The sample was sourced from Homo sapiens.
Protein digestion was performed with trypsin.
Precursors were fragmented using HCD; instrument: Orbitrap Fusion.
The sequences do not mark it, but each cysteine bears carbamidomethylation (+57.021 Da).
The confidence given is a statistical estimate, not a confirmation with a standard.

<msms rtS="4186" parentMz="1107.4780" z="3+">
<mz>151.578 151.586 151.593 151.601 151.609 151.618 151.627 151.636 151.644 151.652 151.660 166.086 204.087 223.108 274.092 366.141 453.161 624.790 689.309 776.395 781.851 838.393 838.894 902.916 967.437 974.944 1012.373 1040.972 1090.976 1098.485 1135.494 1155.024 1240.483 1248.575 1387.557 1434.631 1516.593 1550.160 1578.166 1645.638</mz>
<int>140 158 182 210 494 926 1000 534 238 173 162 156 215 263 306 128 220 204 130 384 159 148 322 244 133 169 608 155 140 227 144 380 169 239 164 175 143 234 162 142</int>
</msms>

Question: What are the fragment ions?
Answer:
m/z 166.086: y1+ +F
m/z 223.108: y2+ +G
m/z 453.161: y4+ +DD
m/z 1012.373: y9+
m/z 1240.483: y11+ +DI
m/z 1387.557: y12+ +F
m/z 1516.593: y13+ +E
m/z 1645.638: y14+ +E
m/z 776.395: b7+
m/z 1135.494: b10+ +DDE
m/z 1248.575: b11+ +I
m/z 624.790: b11++
m/z 689.309: b12++ +E
m/z 781.851: b14++ +AN
m/z 838.393: b15++ +L
m/z 902.916: b16++ +E
m/z 967.437: b17++ +E
m/z 1040.972: b18++ +F
m/z 1098.485: b19++ +D
m/z 1155.024: b20++ +I
m/z 1434.631: b25++
m/z 1578.166: b28++ +DDG

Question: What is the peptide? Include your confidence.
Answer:
1) KADYQAVDDEIEANLEEFDISEDDIDDGF 0.99

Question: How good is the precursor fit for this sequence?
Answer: Calculated m/z: 1107.4757; error: +2.1 ppm.

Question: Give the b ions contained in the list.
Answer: b7, b10, b11, b12, b14, b15, b16, b17, b18, b19, b20, b25 and b28.